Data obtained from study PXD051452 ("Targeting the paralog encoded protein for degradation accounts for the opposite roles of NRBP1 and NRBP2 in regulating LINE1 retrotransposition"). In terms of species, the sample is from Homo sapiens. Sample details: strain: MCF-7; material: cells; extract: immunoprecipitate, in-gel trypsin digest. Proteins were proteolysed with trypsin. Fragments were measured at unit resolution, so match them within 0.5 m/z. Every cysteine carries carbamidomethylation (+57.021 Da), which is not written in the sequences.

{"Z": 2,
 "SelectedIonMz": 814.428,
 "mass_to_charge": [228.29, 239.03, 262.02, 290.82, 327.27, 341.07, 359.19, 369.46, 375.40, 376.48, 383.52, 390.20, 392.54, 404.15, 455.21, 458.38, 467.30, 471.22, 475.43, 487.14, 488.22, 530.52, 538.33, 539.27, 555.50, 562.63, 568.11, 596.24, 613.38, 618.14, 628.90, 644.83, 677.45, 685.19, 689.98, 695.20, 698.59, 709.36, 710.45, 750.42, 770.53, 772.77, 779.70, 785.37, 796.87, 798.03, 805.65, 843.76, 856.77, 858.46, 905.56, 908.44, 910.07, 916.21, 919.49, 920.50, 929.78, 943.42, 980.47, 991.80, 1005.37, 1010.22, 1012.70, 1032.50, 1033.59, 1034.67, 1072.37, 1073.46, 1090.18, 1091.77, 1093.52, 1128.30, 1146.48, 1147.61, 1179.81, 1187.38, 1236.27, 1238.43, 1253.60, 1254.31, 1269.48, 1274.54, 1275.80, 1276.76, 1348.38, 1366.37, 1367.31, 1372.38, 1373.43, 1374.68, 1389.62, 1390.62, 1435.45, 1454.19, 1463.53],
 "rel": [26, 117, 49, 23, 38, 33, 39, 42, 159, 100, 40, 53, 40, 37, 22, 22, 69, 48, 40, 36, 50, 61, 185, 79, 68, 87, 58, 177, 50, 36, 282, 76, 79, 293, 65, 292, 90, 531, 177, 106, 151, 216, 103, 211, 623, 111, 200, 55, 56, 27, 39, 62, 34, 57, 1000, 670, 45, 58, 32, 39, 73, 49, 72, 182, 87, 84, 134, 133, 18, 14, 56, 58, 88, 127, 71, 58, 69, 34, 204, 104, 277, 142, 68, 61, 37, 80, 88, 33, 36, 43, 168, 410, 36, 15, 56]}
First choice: [+26.0157]-LVDQNIFSFYLSR (confidence 0.90)
Modifications: an acetaldehyde adduct on the N-terminus
Theoretical neutral mass: 1626.8406 Da
Share of listed intensity explained: 48%
Bonds covered: 9 of 12
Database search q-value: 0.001
Protein: Cathepsin D (CTSD, P07339)
Order not shown by the fragments: L1-V2, F7-S8, S12-R13
Explained peaks: y2 +SR (262.02), y3 +L (375.40), y4 +Y (538.33), y5 +F (685.19), y7 +FS (919.49), y8 +I (1032.50), y9 +N (1146.48), y10 +Q (1274.54), y11 +D (1389.62), y11 2+ (695.20), b2 +[+26.0157]-LV (239.03), b5 +DQN (596.24), b6 +I (709.36), b8 +FS (943.42), b10 +FY (1253.60), y10-H2O 2+ (628.90), b9-H2O (1072.37), p-H2O 2+ (805.65), y4 isotope (539.27), b6 isotope (710.45), y7 isotope (920.50), y8 isotope (1033.59)